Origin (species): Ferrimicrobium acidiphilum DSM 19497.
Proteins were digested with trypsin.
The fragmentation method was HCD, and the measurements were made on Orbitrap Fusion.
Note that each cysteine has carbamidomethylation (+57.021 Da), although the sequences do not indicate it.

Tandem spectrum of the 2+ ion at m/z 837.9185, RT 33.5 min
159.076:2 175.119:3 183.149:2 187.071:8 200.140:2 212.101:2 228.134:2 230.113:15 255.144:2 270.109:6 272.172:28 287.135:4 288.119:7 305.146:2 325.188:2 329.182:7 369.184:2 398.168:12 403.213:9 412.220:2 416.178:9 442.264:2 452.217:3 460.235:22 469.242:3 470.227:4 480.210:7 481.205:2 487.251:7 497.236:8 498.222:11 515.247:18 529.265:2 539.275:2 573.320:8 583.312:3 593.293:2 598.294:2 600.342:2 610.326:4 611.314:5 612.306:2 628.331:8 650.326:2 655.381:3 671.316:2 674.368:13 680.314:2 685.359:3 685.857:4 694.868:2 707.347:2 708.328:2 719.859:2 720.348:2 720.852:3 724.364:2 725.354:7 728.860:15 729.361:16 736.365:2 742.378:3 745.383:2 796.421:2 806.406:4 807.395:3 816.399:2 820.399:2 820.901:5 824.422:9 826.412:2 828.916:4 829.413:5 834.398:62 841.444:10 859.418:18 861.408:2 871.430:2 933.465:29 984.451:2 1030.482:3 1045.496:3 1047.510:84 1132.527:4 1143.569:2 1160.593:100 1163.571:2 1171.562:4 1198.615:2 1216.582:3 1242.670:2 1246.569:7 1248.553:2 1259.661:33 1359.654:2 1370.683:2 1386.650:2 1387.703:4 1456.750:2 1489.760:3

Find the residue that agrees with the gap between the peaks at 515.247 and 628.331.
For a gap of 113.084, the match is leucine or isoleucine (L/I), with residue mass 113.084.

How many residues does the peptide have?
Its length is 15 residues.

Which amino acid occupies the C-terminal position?
That is arginine (R).

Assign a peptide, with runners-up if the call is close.
GETQVLNVCTLGMPR, probability 99%

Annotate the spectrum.
159.076 a2; 175.119 y1; 187.071 b2; 200.140 internal QV-28; 212.101 internal TQ-18; 228.134 internal QV; 230.113 internal TQ; 255.144 y2-17; 270.109 b3-18; 272.172 y2; 288.119 b3; 329.182 internal TQV; 398.168 b4-18; 403.213 y3; 416.178 b4; 442.264 internal TQVL; 460.235 y4; 487.251 a5; 497.236 b5-18; 498.222 b5-17; 515.247 b5; 573.320 y5; 610.326 b6-18; 628.331 b6; 674.368 y6; 685.359 y12-18^2; 685.857 y12-17^2; 724.364 b7-18; 725.354 b7-17; 742.378 b7; 824.422 b8-17; 828.916 precursor-18^2; 829.413 precursor-17^2; 834.398 y7; 841.444 b8; 933.465 y8; 984.451 b9-17; 1030.482 y9-17; 1047.510 y9; 1143.569 y10-17; 1160.593 y10; 1259.661 y11; 1370.683 y12-17; 1386.650 b13-17
Apparently also in the isolation window: FAPINSWPDNASLDK/2 at m/z 837.91, with 859.418 y8; 1045.496 y9; 1132.527 y10; 1246.569 y11; 1359.654 y12